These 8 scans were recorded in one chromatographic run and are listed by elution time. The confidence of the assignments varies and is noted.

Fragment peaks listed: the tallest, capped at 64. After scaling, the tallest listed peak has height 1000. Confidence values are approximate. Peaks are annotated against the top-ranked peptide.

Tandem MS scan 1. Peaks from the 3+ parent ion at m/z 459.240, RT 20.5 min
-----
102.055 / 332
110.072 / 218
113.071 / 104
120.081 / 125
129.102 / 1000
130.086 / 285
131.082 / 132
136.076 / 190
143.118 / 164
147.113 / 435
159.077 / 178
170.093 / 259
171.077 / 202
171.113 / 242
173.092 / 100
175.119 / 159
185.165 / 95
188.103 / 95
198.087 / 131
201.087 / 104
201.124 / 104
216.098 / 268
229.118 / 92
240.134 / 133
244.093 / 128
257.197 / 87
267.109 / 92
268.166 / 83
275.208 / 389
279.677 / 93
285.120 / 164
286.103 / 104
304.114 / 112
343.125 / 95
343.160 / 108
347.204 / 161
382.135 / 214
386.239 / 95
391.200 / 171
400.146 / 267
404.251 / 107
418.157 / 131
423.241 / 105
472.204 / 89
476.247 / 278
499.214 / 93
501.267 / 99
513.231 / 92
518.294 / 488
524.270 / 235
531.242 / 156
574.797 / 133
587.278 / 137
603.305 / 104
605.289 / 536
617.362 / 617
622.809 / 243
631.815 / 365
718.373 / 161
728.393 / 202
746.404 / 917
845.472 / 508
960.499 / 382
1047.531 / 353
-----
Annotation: 129.102 (y1-H2O) | 746.404 (y6) | 617.362 (y5) | 845.472 (y7) | 518.294 (y4) | 147.113 (y1) | 275.208 (y2) | 960.499 (y8) | 631.815 (y12++) | 1047.531 (y9) | 102.055 (immonium E) | 130.086 (y1-NH3) | 216.098 (internal GGT) | 622.809 (y12-H2O++) | 171.113 (b2) | 524.270 (y9++) | 728.393 (y6-H2O) | 159.077 (internal GT) | 143.118 (a2) | 531.242 (b6) | 574.797 (y10++) | 131.082 (internal GT-CO) | 198.087 (internal GGT-H2O) | 244.093 (internal NE) | 304.114 (internal TSD) | 343.160 (internal EVN) | 404.251 (y3) | 423.241 (y7++) | 603.305 (y11++) | 201.124 (internal VE-CO) | 286.103 (internal TSD-H2O) | 501.267 (y4-NH3) | 386.239 (y3-H2O) | 229.118 (internal VE) | 513.231 (b6-H2O) | 472.204 (internal EVNE) | 257.197 (y2-H2O)
Potential peptides:
#1 IGGTSDVEVNEKK | firm, 99%
Bond coverage: 12 of 12 | Observed mass: 1374.698 Da | Order not fixed by the main ion series: none

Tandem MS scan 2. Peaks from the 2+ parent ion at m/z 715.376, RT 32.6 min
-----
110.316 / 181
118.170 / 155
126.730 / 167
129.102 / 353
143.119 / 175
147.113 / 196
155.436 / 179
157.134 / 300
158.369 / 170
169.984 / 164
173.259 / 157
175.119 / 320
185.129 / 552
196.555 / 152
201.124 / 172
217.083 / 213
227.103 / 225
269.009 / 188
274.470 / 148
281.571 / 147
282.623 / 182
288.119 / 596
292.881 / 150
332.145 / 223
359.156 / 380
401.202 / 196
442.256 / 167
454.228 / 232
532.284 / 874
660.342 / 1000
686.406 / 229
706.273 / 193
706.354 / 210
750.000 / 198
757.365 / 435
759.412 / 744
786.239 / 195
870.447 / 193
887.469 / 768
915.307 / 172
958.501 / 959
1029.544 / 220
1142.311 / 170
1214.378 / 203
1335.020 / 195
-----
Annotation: 660.342 (y7) | 958.501 (y10) | 532.284 (y6) | 887.469 (y9) | 759.412 (y8) | 288.119 (internal ATD) | 185.129 (b2) | 359.156 (internal ATDA) | 175.119 (y1) | 157.134 (a2) | 454.228 (b5-H2O) | 1029.544 (y11) | 217.083 (internal TD) | 401.202 (b4) | 870.447 (y9-NH3)
Potential peptides:
#1 LATDAAQVQGATGAR | firm, 99%
Bond coverage: 8 of 14 | Source protein: ATP-binding cassette, sub-family B (MDR/TAP), member 4 (ABCB4, A0A671WT13) | Observed mass: 1428.737 Da | Order not fixed by the main ion series: L1-A2, T3-D4, G10-A14

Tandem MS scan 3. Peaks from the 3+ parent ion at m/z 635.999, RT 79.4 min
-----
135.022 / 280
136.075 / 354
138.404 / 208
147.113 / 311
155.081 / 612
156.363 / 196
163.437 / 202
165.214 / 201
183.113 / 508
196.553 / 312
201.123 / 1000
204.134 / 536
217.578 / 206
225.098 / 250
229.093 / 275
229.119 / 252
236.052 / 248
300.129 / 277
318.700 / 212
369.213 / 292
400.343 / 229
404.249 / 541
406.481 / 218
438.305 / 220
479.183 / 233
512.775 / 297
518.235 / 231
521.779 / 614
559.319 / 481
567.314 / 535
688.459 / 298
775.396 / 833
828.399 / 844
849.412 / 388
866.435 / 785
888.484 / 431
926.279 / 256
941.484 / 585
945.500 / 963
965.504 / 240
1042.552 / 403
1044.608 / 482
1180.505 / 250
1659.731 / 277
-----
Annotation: 828.399 (b8) | 866.435 (y8) | 941.484 (b9) | 404.249 (y4) | 204.134 (y2) | 567.314 (y5) | 849.412 (y8-NH3) | 136.075 (immonium Y) | 147.113 (y1) | 300.129 (internal NNA) | 965.504 (y9)
Potential peptides:
#1 GATLSHFNIVNNAYTVGK | good, 90%
Bond coverage: 7 of 17 | Source protein: Medium-chain acyl-CoA ligase ACSF2, mitochondrial (ACSF2, A0A671YHJ5) | Observed mass: 1904.975 Da | Order not fixed by the main ion series: G1-N8, N11-A13, T15-V16
Probably mixed in: DIPGLTDSTVPR, charge 2, m/z 635.84; its peaks: 229.119 (b2) | 559.319 (y5) | 775.396 (y7) | 888.484 (y8) | 945.500 (y9) | 1042.552 (y10)

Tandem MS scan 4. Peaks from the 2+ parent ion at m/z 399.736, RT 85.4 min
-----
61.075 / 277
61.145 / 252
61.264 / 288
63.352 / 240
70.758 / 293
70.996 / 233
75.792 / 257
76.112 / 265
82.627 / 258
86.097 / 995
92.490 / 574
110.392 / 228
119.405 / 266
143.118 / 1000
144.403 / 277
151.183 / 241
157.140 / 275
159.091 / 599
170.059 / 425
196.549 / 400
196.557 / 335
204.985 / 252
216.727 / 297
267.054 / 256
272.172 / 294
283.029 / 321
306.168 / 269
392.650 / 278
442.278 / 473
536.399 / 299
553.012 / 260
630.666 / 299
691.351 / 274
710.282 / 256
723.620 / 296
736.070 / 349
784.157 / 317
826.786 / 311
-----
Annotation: 143.118 (a2) | 86.097 (immonium L/I) | 159.091 (immonium W) | 442.278 (y4) | 272.172 (y2) | 306.168 (y5-NH3++)
Potential peptides:
#1 GLWGLPR | good, 85%
#2 other | speculative, 15%
Bond coverage: 2 of 6 | Source protein: Cysteine sulfinic acid decarboxylase (CSAD, A0A671XDK7) | Observed mass: 797.457 Da | Order not fixed by the main ion series: G1-W3, G4-L5, P6-R7

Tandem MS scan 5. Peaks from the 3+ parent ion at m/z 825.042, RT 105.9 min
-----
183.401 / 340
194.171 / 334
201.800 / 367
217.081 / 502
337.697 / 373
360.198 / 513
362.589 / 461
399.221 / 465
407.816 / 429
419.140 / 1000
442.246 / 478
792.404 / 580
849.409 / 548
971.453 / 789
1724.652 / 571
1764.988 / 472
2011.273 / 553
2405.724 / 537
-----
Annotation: 419.140 (b4) | 971.453 (y17++) | 849.409 (y15++) | 217.081 (b2)
Potential peptides:
#1 TDSDIEDDGLAANFREFTQSNK | tentative, 60%
#2 other | tentative, 40%
Observed mass: 2472.104 Da

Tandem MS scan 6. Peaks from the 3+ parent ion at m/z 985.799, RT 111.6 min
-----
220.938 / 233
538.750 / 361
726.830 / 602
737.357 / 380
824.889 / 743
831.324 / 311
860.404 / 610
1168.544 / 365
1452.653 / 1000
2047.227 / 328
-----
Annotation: 1452.653 (y16) | 824.889 (y18++) | 860.404 (y19++) | 726.830 (y16++) | 737.357 (b6)
Potential peptides:
#1 EYLSLMAELGEAPVPTSGGGHSSNQGGGPR | tentative, 60%
#2 other | tentative, 40%
Observed mass: 2954.375 Da

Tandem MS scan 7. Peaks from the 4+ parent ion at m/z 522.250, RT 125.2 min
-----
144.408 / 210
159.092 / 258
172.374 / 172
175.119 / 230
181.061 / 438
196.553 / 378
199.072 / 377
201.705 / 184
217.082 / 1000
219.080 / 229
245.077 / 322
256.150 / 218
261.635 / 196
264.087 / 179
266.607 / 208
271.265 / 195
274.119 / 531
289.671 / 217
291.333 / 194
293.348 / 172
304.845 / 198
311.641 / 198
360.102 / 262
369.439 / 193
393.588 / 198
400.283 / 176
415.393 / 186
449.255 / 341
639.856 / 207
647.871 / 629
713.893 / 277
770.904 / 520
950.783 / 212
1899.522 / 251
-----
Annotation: 217.082 (a2) | 647.871 (y11++) | 770.904 (y13++) | 449.255 (y7++) | 245.077 (b2) | 360.102 (b3) | 159.092 (immonium W) | 175.119 (y1)
Potential peptides:
#1 DEDWDMGNIIHTLTNRR | good, 90%
Bond coverage: 6 of 16 | Source protein: 1,4-alpha-glucan branching enzyme (GBE1, A0A671V463) | Observed mass: 2084.971 Da | Order not fixed by the main ion series: D1-E2, D5-M6, G7-I10, H11-R16

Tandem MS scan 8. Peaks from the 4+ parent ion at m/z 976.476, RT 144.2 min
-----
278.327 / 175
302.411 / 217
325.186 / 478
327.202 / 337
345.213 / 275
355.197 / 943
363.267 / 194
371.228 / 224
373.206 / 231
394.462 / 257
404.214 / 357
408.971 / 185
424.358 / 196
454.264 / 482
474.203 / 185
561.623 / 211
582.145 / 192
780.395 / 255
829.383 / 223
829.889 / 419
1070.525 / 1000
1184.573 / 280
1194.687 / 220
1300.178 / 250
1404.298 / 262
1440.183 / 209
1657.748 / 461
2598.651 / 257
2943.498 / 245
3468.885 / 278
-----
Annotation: 1070.525 (y10) | 355.197 (b4-H2O) | 454.264 (b5-H2O) | 325.186 (internal PNL) | 1657.748 (y15) | 829.889 (y15++ isotope) | 404.214 (y4) | 1184.573 (y11) | 345.213 (a4) | 373.206 (b4) | 829.383 (y15++)
Potential peptides:
#1 GTTLVPNLTSVLFDKNEWETPDNFNPGHFLDAEGK | tentative, 60%
#2 other | tentative, 40%
Observed mass: 3901.875 Da

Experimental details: The sample under study is from Sparus aurata. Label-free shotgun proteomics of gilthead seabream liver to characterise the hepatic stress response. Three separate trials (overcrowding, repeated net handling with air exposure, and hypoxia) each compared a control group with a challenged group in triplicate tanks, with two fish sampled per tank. Proteins were subjected to digestion with trypsin. Measured on Q Exactive.